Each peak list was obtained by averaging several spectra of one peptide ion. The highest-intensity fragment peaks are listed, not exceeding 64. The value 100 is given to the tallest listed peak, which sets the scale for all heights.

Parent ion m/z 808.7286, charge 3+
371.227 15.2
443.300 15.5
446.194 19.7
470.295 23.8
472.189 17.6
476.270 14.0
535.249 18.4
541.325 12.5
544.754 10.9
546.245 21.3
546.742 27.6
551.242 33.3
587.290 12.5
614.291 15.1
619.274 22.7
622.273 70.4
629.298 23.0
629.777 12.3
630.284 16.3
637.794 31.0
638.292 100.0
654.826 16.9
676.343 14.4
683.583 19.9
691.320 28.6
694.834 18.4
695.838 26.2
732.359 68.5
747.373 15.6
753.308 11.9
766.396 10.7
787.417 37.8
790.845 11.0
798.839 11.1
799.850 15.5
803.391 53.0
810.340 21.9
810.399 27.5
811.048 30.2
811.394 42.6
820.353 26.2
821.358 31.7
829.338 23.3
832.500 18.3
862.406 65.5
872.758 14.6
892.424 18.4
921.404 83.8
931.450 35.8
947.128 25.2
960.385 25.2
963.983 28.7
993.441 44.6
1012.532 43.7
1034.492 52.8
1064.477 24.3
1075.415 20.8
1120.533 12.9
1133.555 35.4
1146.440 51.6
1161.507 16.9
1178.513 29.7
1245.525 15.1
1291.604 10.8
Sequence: RFDEAIAQC(cam)SIVLTEDESNVK
Match confidence: confident
Modified residues: carbamidomethylation on C9; Chemical formula: C102H166N28O38S; Monoisotopic mass: 2423.1639 Da; Bond coverage: 11 of 20; Order taken from the database: R1-A5, D16-K21
Ions assigned: y8 921.404; b6 732.359; b7 803.391; y9 1034.492; y14^2 811.394; b8 931.450; y10 1133.555; b11-NH3^2 637.794; b10 1178.513; y6 691.320; b9^2 13C 546.742; b12^2 695.838; y7 820.353; b5 619.274; b9^2 546.245; b10-NH3 1161.507; b11 1291.604

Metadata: The sample comes from Zea mays. Fragmentation = CID.